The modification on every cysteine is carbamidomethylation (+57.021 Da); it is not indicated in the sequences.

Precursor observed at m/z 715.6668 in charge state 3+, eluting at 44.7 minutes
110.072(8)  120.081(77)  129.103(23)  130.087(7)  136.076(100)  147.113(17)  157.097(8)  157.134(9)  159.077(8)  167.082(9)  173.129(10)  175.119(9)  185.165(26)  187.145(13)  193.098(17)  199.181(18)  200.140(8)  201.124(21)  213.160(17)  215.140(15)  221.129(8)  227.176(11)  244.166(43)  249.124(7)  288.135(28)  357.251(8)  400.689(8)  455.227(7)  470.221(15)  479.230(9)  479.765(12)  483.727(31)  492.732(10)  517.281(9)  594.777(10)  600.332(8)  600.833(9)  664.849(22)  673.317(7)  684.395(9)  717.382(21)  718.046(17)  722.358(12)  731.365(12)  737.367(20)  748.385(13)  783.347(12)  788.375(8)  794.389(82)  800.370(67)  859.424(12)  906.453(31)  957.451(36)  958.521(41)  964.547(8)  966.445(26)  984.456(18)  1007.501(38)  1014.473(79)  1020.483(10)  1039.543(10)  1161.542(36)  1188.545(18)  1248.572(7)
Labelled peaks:
y(1) +K	147.11
y(2) +P	244.17
y(3) +L	357.25
y(4) +C	517.28
y(6) +GY	737.37
y(7) +G	794.39
y(8) +Y	957.45
y(8)++	479.23
y(9) +G	1014.47
y(10) +F	1161.54
y(11) +S	1248.57
y(12)++ +P	673.32
b(7)	800.37
b(7)++	400.69
b(9) +PS	984.46
b(9)++	492.73
b(11) +FG	1188.55
b(11)++	594.78
y(1)-H2O	129.10
y(1)-NH3	130.09
b(7)-NH3	783.35
b(9)-H2O	966.45
b(9)-H2O++	483.73
internal-GT	159.08
imm H	110.07
imm F	120.08
imm Y	136.08
Putative IDs:
- IGTHYNNPSFGYGGYCLPK (0.99)
PTMs: only the fixed ones; Monoisotopic mass: 2143.9786 Da; Mass error: +0.0 ppm; Observed mass: 2143.979 Da; Order not shown by the fragments: I1-N7, G14-Y15

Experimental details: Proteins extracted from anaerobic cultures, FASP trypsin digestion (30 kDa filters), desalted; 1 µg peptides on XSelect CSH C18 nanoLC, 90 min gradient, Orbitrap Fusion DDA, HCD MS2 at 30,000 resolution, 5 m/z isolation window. The proteins were cleaved with trypsin. Note that the data were acquired on Orbitrap Fusion Lumos with HCD fragmentation.